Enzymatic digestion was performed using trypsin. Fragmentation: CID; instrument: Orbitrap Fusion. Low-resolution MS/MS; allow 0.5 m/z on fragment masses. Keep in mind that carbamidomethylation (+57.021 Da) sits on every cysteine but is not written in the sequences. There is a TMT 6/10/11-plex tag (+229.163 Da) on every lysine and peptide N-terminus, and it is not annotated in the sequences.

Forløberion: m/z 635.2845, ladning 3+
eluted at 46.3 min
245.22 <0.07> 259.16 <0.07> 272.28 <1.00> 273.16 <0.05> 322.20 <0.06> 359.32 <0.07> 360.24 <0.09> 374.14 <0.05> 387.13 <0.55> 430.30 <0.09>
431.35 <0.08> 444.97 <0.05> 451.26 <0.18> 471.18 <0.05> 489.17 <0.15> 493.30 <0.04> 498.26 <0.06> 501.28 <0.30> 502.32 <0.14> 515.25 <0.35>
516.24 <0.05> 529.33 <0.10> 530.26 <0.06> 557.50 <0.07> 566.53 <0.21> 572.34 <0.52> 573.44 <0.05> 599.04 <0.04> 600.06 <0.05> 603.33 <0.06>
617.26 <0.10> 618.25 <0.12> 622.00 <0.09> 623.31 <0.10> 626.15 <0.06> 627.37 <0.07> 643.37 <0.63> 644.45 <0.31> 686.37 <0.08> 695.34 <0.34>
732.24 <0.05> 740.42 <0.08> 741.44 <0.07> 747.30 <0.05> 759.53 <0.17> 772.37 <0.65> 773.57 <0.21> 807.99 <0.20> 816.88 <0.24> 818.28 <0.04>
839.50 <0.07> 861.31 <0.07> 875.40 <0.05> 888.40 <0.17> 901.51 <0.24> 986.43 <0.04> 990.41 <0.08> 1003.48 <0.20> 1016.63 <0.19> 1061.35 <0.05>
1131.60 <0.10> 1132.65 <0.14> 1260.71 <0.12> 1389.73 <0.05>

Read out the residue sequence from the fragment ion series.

The precursor m/z of 635.2845 at charge 3+ translates to a neutral mass of 1902.832 Da.

y-ion ladder, read starting at the C-terminus, from H2O plus a proton (19.018):
y2 272.28: +253.26 = a gap (could be P + R, in either order)
y3 387.13: +114.85 = D
y4 515.25: +128.12 = Q
y(n) 888.40: +373.15 = a gap (residues unknown)
y(n) 1003.48: +115.08 = D
y(n) 1132.65: +129.17 = E
MH+ exceeds the last y ion by 771.19, corresponding to a gap (residues unknown)

b ions: N-terminus first, starting mass one proton (1.007):
b1 359.32: +358.31 = E with the terminal +229.16
b2 430.30: +70.98 = A
b3 501.28: +70.98 = A
b4 572.34: +71.06 = A
b5 643.37: +71.03 = A
b6 772.37: +129.00 = E
b7 901.51: +129.14 = E
b8 1016.63: +115.12 = D
b9 1131.60: +114.97 = D
b10 1260.71: +129.11 = E
b11 1389.73: +129.02 = E

Together the steps give EAAAAEEDDEEQD[gap 253.26], with each open stretch written as its mass.

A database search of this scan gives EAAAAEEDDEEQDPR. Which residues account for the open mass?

PR weighs 253.154, for the gap of 253.26.
The whole peptide comes to 1902.828 Da, against 1902.832 measured.

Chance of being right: 99%
Interpreted peaks:
* 272.28 = y2
* 772.37 = b6
* 643.37 = b5
* 387.13 = y3
* 572.34 = b4
* 515.25 = y4
* 695.34 = b11^2+
* 501.28 = b3
* 816.88 = b13^2+
* 901.51 = b7
* 566.53 = b9^2+
* 1003.48 = y8
* 807.99 = b13-18^2+
* 1016.63 = b8
* 451.26 = b7^2+
* 759.53 = b12^2+
* 888.40 = y7
* 1132.65 = y9
* 1260.71 = b10
* 1131.60 = b9
* 622.00 = b10-18^2+
* 430.30 = b2
* 686.37 = b11-18^2+
* 359.32 = b1
* 627.37 = y5-17
* 498.26 = y4-17
* 573.44 = b4 iso1
* 444.97 = y7^2+
* 1389.73 = b11
* 516.24 = y4 iso1
* 986.43 = y8-17
* 493.30 = y8-18^2+